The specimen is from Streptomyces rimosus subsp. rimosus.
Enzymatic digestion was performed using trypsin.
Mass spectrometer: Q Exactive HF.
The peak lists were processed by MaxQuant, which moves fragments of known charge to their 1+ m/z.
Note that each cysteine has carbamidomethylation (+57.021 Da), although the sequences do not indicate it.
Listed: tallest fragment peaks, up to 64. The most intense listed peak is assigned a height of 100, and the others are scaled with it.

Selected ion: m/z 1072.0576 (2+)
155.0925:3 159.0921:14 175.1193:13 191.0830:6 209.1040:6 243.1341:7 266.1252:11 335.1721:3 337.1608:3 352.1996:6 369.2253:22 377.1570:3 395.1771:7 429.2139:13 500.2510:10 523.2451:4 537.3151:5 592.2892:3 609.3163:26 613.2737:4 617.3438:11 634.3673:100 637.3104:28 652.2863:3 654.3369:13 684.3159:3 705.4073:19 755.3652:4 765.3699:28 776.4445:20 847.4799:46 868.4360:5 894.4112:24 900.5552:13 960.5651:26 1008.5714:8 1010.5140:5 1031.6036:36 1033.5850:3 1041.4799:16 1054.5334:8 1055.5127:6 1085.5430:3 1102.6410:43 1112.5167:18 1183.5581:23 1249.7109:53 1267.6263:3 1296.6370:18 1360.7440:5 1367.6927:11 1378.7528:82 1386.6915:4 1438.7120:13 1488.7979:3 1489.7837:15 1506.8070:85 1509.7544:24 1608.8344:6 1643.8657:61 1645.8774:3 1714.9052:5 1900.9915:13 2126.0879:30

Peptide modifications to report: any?
No, there is none to report.

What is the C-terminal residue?
Arginine, symbol R.

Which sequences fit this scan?
1. LEWAHQEFAAIAAAPPAPPR (confident, 99%)

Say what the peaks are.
{"y(6)": 634.3673, "y(15)": 1506.8070, "y(14)": 1378.7528, "y(16)": 1643.8657, "y(13)": 1249.7109, "y(9)": 847.4799, "y(12)": 1102.6410, "y(11)": 1031.6036, "b(6)": 765.3699, "b(5)": 637.3104, "y(10)": 960.5651, "a(5)": 609.3163, "b(7)": 894.4112, "b(14)": 1509.7544, "b(10)": 1183.5581, "y(3)": 369.2253, "y(8)": 776.4445, "y(7)": 705.4073, "b(11)": 1296.6370, "b(9)": 1112.5167, "b(8)": 1041.4799, "y(15)-NH3": 1489.7837, "imm(W)": 159.0921, "y(1)": 175.1193, "b(3)": 429.2139, "b(13)": 1438.7120, "y(18)": 1900.9915, "y(6)-NH3": 617.3438, "HQ internal": 266.1252, "b(4)": 500.2510, "b(2)": 243.1341, "AH internal": 209.1040, "y(3)-NH3": 352.1996, "y(17)": 1714.9052, "y(14)-H2O": 1360.7440, "y(5)": 537.3151, "WAHQ internal": 523.2451, "AHQ internal": 337.1608, "y(15)-H2O": 1488.7979}

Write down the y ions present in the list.
y1, y3, y5, y6, y7, y8, y9, y10, y11, y12, y13, y14, y15, y16, y17 and y18.